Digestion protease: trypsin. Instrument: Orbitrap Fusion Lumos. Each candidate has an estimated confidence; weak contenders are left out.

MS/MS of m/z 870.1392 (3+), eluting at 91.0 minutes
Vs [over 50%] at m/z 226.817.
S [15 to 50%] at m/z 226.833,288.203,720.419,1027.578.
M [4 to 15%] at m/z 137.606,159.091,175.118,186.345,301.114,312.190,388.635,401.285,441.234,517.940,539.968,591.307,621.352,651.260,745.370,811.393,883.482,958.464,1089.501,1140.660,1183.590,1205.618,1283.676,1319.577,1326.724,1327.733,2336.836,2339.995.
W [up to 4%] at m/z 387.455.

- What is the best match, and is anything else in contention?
  [+304.2071]-STQVYGQDVWLPAETLDLIR
Probability: 0.99
Lower-ranked matches: n/a

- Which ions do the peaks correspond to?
  175.118 -> y1; 288.203 -> y2; 401.285 -> y3; 1027.578 -> y9; 1140.660 -> y10; 621.352 -> b3; 720.419 -> b4; 883.482 -> b5; 1183.590 -> b8; 301.114 -> int(GQD); 159.091 -> imm W

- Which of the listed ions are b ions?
  b3, b4, b5 and b8.

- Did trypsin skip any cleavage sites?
  Zero missed sites.

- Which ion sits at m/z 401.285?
  Peak at m/z 401.285, assigned y3: the last 3 residues (LIR), charge 1+.

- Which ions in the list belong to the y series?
  y1, y2, y3, y9 and y10.